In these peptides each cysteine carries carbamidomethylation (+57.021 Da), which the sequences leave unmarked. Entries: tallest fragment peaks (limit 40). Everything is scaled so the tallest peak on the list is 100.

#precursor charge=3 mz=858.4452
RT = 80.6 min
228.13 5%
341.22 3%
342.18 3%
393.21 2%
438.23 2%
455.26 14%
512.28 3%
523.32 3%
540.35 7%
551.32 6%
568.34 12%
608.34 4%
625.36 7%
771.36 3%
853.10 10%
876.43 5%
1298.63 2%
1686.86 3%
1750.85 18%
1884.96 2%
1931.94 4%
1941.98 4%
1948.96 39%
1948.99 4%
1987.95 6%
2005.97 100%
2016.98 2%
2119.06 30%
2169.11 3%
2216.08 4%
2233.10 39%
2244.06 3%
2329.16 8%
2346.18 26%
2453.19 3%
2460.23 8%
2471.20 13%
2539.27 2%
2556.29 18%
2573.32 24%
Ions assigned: 228.13 [b(2)], 341.22 [b(3)], 342.18 [int. NLN], 438.23 [b(4)-NH3], 455.26 [b(4)], 540.35 [a(5)], 551.32 [b(5)-NH3], 568.34 [b(5)], 608.34 [b(6)-NH3], 625.36 [b(6)], 1686.86 [y(14)-CH4SO], 1750.85 [y(14)], 1884.96 [y(16)-CH4SO], 1931.94 [y(16)-NH3], 1941.98 [y(17)-CH4SO], 1948.96 [y(16)], 1987.95 [y(17)-H2O], 2005.97 [y(17)], 2119.06 [y(18)], 2169.11 [y(19)-CH4SO], 2216.08 [y(19)-NH3], 2233.10 [y(19)], 2329.16 [y(20)-NH3], 2346.18 [y(20)], 2460.23 [y(21)], 2573.32 [precursor]
Match: INLNLGPTPIQNHDLTYM[+15.9949]FLSR [high]
Modified residues: oxidation on M18 | Formula: C115H181N31O34S | Theoretical neutral mass: 2572.3108 Da | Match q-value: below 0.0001 | Protein: Complement C3 (A0A674B3H0) | Observed mass: 2572.314 Da

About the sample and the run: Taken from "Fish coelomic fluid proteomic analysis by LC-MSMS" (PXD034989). Proteins were cut into peptides with trypsin. Instrument: timsTOF Pro.